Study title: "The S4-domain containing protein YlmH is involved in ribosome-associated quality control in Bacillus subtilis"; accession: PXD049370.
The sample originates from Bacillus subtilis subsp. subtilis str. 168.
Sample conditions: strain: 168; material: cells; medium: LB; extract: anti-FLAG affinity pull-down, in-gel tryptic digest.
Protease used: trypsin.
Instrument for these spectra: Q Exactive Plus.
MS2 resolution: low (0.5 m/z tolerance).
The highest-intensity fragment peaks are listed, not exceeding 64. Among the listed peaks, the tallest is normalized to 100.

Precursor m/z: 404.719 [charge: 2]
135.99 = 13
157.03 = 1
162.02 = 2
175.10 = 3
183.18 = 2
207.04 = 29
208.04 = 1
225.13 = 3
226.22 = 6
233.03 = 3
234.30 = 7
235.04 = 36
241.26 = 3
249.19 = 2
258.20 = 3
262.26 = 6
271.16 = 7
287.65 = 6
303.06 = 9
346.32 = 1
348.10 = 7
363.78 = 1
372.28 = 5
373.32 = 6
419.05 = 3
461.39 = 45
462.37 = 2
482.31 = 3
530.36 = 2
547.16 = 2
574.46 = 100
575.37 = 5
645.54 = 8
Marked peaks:
  574.46 y(5)
  461.39 y(4)
  235.04 b(2)
  207.04 a(2)
  645.54 y(6)
  348.10 b(3)
  287.65 y(5)(2+)
  262.26 y(2)
  372.28 y(3)-H2O
  575.37 y(5) iso1
  419.05 b(4)
  175.10 y(1)
  462.37 y(4) iso1
  547.16 b(5)
Leading candidate: YALAQSR (prob. 0.99)
Modified residues: none | Formula: C35H57N11O11 | Bond coverage: 6 of 6 | Protein's organism: Bacillus subtilis